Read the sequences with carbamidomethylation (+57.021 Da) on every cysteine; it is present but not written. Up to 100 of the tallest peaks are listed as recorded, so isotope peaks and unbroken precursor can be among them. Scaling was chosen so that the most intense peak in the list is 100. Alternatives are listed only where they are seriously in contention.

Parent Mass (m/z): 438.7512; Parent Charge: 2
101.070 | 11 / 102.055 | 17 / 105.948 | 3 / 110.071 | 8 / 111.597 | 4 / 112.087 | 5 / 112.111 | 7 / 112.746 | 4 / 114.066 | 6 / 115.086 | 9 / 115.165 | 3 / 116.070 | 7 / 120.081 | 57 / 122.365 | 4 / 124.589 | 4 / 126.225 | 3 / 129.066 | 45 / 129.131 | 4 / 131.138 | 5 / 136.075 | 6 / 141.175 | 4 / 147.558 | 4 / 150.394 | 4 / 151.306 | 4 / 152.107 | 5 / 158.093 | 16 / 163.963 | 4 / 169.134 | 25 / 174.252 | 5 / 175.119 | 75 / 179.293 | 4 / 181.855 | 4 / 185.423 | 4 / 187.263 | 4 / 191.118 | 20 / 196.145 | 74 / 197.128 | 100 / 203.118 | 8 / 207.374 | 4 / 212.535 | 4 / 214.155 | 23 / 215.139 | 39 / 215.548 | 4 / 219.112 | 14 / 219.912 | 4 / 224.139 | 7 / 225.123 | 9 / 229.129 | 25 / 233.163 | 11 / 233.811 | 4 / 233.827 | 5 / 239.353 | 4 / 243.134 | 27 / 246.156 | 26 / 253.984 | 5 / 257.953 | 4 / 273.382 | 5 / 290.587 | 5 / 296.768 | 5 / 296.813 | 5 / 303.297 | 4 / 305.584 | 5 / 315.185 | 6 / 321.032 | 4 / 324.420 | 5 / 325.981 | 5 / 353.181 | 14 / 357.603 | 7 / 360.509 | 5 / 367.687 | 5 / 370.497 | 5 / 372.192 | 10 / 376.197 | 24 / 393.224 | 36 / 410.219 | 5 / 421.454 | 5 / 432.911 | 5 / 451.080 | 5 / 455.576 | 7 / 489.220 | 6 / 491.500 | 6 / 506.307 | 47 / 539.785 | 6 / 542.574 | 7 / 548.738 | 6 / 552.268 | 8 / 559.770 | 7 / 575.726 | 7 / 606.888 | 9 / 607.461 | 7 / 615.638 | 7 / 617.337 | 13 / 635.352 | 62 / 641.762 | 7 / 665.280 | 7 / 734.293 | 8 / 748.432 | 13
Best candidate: QIEIFAR [confident]
Modifications: none; Molecular formula: C40H65N11O11; Theoretical neutral mass: 875.4865 Da; Share of listed intensity explained: 40%; Cleavages seen: 6 of 6; Source protein: Uncharacterized protein (MGAL_10B033289, A0A8B6F575); Taxon: Mytilus galloprovincialis; Precursor neutral mass: 875.488 Da; Order taken from the database: none
Annotated peaks: 175.119 -> y1; 635.352 -> y5; 120.081 -> imm(F); 506.307 -> y4; 393.224 -> y3; 246.156 -> y2; 229.129 -> y2-NH3; 376.197 -> y3-NH3; 214.155 -> a2; 102.055 -> imm(E); 158.093 -> y1-NH3; 353.181 -> b3-H2O; 748.432 -> y6; 617.337 -> y5-H2O; 101.070 -> a1; 225.123 -> b2-NH3; 224.139 -> b2-H2O; 112.087 -> imm(R-NH3)

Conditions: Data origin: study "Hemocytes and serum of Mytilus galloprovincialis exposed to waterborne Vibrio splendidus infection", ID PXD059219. The analysed material came from Mytilus galloprovincialis. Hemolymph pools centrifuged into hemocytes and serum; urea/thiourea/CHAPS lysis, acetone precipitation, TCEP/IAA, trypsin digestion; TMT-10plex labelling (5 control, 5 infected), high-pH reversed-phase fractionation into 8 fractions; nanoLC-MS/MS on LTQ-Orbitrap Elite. Sample conditions: run type: fraction series; material: hemocytes; tmt mix: 5 control and 5 Vibrio splendidus infected pools; fraction: high pH fraction 2. Digested with trypsin. For these measurements the instrument was LTQ Orbitrap Elite.